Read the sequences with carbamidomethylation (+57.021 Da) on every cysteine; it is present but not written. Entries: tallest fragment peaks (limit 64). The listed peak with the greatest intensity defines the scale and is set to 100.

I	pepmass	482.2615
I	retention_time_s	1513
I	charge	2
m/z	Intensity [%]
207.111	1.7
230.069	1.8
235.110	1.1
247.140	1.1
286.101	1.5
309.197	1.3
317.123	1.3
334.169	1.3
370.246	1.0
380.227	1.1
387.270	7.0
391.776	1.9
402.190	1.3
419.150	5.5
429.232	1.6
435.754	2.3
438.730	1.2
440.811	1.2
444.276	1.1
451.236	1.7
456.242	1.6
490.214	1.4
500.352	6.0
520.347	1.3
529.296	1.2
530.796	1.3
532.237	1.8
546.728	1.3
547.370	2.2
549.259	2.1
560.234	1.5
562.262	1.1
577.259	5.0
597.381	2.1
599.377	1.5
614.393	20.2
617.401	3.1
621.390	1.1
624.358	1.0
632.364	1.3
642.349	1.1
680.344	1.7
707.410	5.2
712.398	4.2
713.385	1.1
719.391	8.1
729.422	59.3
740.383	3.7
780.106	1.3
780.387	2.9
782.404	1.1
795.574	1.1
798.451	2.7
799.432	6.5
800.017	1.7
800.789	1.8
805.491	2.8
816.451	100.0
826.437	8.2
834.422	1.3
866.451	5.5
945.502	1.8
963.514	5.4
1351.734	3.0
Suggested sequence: FSDNLLVR [99%]
PTMs: none | Formula: C43H70N12O13 | Monoisotopic mass: 962.5185 Da | Precursor mass error: -10.5 ppm | Explained intensity: 66% | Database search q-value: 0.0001 | Organism: Periconia digitata | Residues the ladder does not order: L6-R8
Fragment assignments:
816.451	y7
729.422	y6
614.393	y5
387.270	y3
799.432	y7-17
500.352	y4
577.259	b5
712.398	y6-17
798.451	y7-18
207.111	a2
456.242	int. DNLL
560.234	b5-17
235.110	b2
370.246	y3-17

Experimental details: The sample derives from Periconia digitata. The sample: strain: Y3 (CNCM I-4278); material: mycelium. Peptides were produced with trypsin as the protease. Data acquired on timsTOF Pro.